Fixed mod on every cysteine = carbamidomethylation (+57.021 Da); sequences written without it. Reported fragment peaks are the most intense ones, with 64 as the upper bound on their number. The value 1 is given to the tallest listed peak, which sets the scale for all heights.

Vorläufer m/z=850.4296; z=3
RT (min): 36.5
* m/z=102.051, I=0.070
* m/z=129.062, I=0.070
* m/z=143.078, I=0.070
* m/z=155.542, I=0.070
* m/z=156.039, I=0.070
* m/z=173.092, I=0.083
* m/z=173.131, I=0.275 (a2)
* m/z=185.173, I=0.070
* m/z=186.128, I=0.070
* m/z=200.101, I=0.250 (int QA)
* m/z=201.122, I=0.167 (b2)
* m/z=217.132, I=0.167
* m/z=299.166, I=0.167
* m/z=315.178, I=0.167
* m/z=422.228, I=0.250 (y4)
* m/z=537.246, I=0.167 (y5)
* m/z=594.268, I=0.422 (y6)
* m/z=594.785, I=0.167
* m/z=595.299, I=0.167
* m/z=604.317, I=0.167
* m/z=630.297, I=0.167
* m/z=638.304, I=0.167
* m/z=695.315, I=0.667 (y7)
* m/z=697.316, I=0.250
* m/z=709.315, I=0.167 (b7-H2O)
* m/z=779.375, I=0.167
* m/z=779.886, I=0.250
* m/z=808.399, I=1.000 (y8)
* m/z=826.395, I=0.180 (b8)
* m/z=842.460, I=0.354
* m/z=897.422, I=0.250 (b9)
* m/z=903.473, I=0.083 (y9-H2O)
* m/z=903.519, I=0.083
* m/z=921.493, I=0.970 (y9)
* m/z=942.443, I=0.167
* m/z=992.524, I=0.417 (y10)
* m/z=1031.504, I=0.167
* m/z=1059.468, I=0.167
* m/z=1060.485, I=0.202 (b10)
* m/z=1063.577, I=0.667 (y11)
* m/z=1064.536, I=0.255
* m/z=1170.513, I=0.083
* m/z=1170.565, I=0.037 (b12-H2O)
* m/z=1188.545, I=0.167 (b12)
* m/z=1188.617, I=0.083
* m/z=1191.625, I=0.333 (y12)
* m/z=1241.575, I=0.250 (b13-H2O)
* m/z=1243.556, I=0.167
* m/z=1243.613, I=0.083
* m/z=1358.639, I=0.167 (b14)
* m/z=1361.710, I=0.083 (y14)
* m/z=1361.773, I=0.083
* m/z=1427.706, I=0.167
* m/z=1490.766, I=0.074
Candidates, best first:
#1 SINPDEAVAYGAAVQAAILTGDTSSK [confident]
Mods: none
Formula: C109H177N29O41
Precursor error: +0.5 ppm
Precursor neutral mass: 2548.267 Da
Residues the ladder does not order: S1-I2, N3-V8, G11-A12, A13-V14, T23-K26

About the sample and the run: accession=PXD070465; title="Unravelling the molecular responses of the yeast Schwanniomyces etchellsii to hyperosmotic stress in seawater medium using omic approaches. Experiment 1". Sample details: organism: Schwanniomyces etchellsii; strain: CECT 11406; material: yeast cells. The peptides result from digestion with trypsin. These spectra were measured on TripleTOF 6600+.